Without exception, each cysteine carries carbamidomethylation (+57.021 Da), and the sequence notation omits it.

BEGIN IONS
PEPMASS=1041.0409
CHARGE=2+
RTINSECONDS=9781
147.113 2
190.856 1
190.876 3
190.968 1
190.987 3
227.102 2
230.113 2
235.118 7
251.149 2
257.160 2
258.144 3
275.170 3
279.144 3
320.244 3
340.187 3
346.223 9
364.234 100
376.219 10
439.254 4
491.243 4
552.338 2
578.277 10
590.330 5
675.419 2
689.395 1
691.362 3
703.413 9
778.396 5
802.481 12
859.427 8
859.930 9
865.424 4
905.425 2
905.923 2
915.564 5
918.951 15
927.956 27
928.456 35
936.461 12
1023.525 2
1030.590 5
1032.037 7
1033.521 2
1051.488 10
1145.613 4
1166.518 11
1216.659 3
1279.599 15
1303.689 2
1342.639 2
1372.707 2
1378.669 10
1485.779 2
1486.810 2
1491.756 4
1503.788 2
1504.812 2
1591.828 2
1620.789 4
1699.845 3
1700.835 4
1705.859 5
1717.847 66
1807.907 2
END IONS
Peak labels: b3 = 364.234, y16 = 1717.847, y17++ iso1 = 928.456, y17++ = 927.956, y12 = 1279.599, y17-H2O++ = 918.951, b7 = 802.481, y9 = 936.461, y11 = 1166.518, y3 = 376.219, y10 = 1051.488, y5 = 578.277, y13 = 1378.669, y16++ iso1 = 859.930, b3-H2O = 346.223, b6 = 703.413, y16++ = 859.427, internal-HP = 235.118, precursor-H2O++ = 1032.037, b9 = 1030.590, b5 = 590.330, y7 = 778.396, b8 = 915.564, b16 = 1705.859, y14 = 1491.756, y16-H2O iso1 = 1700.835, b10 = 1145.613, y15 = 1620.789, y8 = 865.424, y4 = 491.243, internal-PELV = 439.254, y16-H2O = 1699.845, b11 = 1216.659, y2 = 275.170, internal-PEL = 340.187, y6 = 691.362, y2-NH3 = 258.144, internal-PE = 227.102, y1 = 147.113, internal-LH = 251.149, b12 = 1303.689, y2-H2O = 257.160, a6 = 675.419, internal-TQ = 230.113, b13-H2O = 1372.707, internal-PELVI = 552.338
Possible peptides: {"LLHPELVIDDASSLSDTQK": "near certain"}
Modified residues: none
Theoretical neutral mass: 2080.0688 Da
Intensity explained: 93%
Precursor neutral mass: 2080.067 Da
Stretches of unproven order: none

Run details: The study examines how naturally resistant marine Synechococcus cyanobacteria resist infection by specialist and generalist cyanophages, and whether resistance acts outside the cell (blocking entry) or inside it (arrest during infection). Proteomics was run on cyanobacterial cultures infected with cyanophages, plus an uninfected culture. The sample: organism: Synechococcus; treatment: uninfected. The protein sample was treated with trypsin for digestion. Spectra were recorded on Q Exactive using HCD fragmentation.